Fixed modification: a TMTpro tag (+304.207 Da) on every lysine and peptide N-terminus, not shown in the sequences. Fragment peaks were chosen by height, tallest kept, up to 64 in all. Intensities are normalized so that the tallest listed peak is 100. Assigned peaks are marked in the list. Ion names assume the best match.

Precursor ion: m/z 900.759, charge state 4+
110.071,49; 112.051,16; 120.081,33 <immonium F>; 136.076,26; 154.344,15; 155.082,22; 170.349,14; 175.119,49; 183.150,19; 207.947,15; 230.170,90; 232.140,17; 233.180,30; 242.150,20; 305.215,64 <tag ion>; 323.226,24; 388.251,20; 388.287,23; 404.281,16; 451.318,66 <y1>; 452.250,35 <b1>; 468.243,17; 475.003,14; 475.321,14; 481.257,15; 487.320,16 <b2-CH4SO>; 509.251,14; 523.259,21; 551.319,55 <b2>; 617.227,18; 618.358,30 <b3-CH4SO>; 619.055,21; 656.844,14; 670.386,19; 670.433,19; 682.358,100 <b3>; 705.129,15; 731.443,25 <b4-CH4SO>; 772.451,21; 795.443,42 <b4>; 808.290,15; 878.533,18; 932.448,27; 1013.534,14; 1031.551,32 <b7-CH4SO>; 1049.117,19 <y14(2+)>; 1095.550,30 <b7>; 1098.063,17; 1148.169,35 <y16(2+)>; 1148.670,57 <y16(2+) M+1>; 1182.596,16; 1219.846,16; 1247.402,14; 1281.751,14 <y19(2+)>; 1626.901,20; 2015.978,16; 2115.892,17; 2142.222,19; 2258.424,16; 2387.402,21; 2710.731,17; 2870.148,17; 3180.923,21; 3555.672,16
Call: M(ox)VMIQDGPLPTGADKPLRITGDAFK 90%
Mods: oxidation on M1
Elemental formula: C142[13C]21H270N34[15N]6O45S2
Bond coverage: 9 of 24
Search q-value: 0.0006
Protein match: Far upstream element-binding protein 3 (FUBP3, Q96I24)
Location: 196-220
Taxon: Homo sapiens

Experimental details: Origin (species): Homo sapiens. Recorded for this sample: strain: LNCaP; material: nuclear lysate. The sample was digested using trypsin. The fragmentation method was HCD, and the measurements were made on Orbitrap Exploris 480.